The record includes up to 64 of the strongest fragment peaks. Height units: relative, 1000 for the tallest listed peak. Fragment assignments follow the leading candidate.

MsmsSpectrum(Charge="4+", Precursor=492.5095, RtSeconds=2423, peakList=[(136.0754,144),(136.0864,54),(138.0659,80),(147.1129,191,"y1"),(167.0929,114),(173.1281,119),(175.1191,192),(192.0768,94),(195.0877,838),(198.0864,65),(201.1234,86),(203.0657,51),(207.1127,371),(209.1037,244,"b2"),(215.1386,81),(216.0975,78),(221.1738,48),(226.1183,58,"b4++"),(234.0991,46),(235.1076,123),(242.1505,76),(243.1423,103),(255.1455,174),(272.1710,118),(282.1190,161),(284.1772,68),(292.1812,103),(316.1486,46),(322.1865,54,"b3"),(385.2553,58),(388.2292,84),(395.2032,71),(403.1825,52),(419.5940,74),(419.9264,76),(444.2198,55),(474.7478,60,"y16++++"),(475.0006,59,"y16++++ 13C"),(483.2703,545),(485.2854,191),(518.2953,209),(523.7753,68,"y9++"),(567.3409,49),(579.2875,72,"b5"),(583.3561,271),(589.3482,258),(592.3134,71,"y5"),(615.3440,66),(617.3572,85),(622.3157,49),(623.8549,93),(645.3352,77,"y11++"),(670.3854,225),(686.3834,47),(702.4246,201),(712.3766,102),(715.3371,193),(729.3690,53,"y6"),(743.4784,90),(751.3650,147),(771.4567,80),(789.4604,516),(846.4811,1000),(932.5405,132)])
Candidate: AHLEQVDKAVFHMQSVK 0.90
PTMs: none | Molecular formula: C87H139N25O25S | Theoretical neutral mass: 1966.0095 Da | Error: -0.3 ppm | Bonds covered: 10 of 16 | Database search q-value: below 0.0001 | Protein: RING finger protein unkempt homolog (UNK, Q9C0B0) | Position in protein: 752-768 | Protein's organism: Homo sapiens | Residues whose order the peaks leave open: D7-K8, A9-F11, M13-V16
Probably co-isolated: HGSLGFLPR (2+, m/z 492.27): y1 175.12, b2 195.09, y2 272.17, b3 282.12, y3 385.26, b4 395.20, y5 589.35, y6 702.42, b7 712.38, y7 789.46, y8 846.48

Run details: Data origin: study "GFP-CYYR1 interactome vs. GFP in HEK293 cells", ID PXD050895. Source organism: Homo sapiens. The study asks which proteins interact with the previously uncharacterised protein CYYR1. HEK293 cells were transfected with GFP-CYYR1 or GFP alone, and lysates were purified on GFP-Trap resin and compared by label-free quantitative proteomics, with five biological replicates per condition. Sample details: strain: HEK293; material: cell lysate; extract: GFP-Trap affinity pull-down. Digestion was done with trypsin. Acquisition: HCD on Q Exactive HF-X.